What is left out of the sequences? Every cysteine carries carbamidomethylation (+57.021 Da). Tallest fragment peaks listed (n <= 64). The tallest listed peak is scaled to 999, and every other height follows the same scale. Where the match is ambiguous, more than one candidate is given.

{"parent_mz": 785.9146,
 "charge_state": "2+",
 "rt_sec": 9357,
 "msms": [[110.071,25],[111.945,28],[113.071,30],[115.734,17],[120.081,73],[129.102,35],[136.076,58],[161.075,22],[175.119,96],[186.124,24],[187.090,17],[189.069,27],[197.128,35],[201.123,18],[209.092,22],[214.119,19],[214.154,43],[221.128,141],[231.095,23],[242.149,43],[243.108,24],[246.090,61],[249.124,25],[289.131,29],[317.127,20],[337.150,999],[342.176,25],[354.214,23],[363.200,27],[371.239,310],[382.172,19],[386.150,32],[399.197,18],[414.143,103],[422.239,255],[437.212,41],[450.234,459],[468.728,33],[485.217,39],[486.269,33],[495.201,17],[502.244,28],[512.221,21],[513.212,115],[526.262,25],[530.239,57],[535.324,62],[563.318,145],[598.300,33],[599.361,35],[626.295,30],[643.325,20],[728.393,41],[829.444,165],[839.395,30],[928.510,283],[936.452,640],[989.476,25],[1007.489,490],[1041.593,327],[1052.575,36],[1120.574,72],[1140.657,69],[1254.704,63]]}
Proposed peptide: GMGANVIVTEIDPVR (confidence 0.99)
Modified residues: none | Formula: C67H115N19O22S | Theoretical neutral mass: 1569.8185 Da | Observed mass: 1569.815 Da
Annotated peaks:
1041.593 y9
371.239 y3
928.510 y8
829.444 y7
513.212 b6-NH3
414.143 b5-NH3
175.119 y1
1140.657 y10
1254.704 y11
246.090 b3
530.239 b6
728.393 y6
486.269 y4
626.295 b7-NH3
289.131 a4
502.244 a6
189.069 b2
342.176 GANV internal
243.108 GAN internal
354.214 y3-NH3
161.075 a2
643.325 b7
317.127 b4

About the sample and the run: The sample: organism: cyanobacterial consortium (Candidatus Phormidium alkaliphilum with heterotrophic bacteria); material: cell pellet; treatment: 13C-bicarbonate (2% 13C); setting: stirred photobioreactor, 16:8 h light:dark. The digestion used trypsin. Run on Q Exactive, fragmented with HCD.